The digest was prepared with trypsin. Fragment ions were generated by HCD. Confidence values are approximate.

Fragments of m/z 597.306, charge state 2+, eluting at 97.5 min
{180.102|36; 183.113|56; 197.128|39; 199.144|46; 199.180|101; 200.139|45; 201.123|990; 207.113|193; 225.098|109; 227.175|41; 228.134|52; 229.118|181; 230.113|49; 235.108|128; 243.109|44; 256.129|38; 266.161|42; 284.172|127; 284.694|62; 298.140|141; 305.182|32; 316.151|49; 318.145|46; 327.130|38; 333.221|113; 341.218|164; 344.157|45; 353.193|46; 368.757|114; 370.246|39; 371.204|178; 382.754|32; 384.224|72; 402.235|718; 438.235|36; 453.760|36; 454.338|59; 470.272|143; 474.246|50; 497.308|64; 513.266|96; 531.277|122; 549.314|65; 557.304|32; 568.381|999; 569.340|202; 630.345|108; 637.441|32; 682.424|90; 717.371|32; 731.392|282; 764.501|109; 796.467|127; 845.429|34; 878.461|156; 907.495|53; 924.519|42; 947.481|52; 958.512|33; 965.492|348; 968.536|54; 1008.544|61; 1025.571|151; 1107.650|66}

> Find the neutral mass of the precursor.
By the relation M = (m/z − 1.00728) × 2, M is 1192.597 Da.

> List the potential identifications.
DISFTVEPGTK
Assignment confidence: high

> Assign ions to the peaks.
  305.182 y3
  402.235 y4
  531.277 y5
  630.345 y6
  731.392 y7
  878.461 y8
  965.492 y9
  229.118 b2
  316.151 b3
  384.224 y4-H2O
  513.266 y5-H2O
  947.481 y9-H2O
  474.246 y9-H2O++
  298.140 b3-H2O
  201.123 a2
  207.113 int SF-CO
  235.108 int SF
  256.129 int PGT

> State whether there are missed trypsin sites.
No, none.